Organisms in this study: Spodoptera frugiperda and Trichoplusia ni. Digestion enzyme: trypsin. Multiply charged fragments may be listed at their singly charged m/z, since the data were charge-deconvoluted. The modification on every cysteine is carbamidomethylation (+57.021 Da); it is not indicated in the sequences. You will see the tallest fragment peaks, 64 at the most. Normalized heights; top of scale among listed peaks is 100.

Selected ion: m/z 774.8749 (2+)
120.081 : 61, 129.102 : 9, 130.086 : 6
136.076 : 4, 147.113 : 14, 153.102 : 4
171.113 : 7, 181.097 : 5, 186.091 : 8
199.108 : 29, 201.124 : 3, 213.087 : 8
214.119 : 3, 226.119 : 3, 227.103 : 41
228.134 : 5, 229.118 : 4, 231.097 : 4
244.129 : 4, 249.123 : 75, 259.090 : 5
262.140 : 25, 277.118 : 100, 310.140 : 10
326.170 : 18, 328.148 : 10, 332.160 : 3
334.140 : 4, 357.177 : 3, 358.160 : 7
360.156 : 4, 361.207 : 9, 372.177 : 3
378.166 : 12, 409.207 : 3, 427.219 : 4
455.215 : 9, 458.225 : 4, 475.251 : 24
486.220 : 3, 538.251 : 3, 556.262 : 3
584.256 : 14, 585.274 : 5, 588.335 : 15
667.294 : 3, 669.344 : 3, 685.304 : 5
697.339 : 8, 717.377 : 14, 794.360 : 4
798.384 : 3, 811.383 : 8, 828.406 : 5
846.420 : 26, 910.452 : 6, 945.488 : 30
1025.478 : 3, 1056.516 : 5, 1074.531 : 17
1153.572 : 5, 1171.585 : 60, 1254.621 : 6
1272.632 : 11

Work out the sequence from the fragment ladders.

The precursor's neutral mass is 1547.735 Da, given m/z 774.8749 and charge 2+.

From the C-terminus, the y series, with water plus one proton (19.018) as its origin:
y1 147.113: +128.095 = K
y2 262.140: +115.027 = D
y3 361.207: +99.067 = V
y4 475.251: +114.044 = N
y5 588.335: +113.084 = L/I
y6 717.377: +129.042 = E
y7 846.420: +129.043 = E
y8 945.488: +99.068 = V
y9 1074.531: +129.043 = E
y10 1171.585: +97.054 = P
y11 1272.632: +101.047 = T
What is left from the last y ion to MH+: 276.11 = a mass that would fit E + F

b ladder (N-terminus first), start = proton (1.007):
b2 277.118: +276.111 = a mass that would fit E + F
b3 378.166: +101.048 = T

Partial sequence: [gap 276.111]TPEVEELNVDK. Mass does not tell L from I, so L stands for either.

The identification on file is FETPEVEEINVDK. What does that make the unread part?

FE accounts for the 276.111 gap (calc. 276.111).
Total: 1547.736 Da calculated, 1547.735 Da from the precursor.

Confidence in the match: 0.99
Peak labels: F immonium (120.081), y(1)-18 (129.102), y(1)-17 (130.086), y(1) (147.113), int(TP-28) (171.113), int(TP-18) (181.097), int(TP) (199.108), int(EV-28) (201.124), int(ET-18) (213.087), int(NV) (214.119), int(PE) (227.103), int(IN) (228.134), int(EV) (229.118), int(ET) (231.097), y(2)-18 (244.129), a(2) (249.123), y(2) (262.140), b(2) (277.118), int(ETP-18) (310.140), int(PEV) (326.170), int(ETP) (328.148), int(EIN) (357.177), int(EVE) (358.160), b(3)-18 (360.156), y(3) (361.207), int(EEI) (372.177), b(3) (378.166), int(TPEV) (427.219), int(PEVE) (455.215), y(4)-17 (458.225), y(4) (475.251), int(EEIN) (486.220), int(PEVEE) (584.256), y(5) (588.335), int(PEVEEI) (697.339), y(6) (717.377), y(7)-18 (828.406), y(7) (846.420), y(8) (945.488), y(9)-18 (1056.516), y(9) (1074.531), y(10)-18 (1153.572), y(10) (1171.585), y(11)-18 (1254.621), y(11) (1272.632)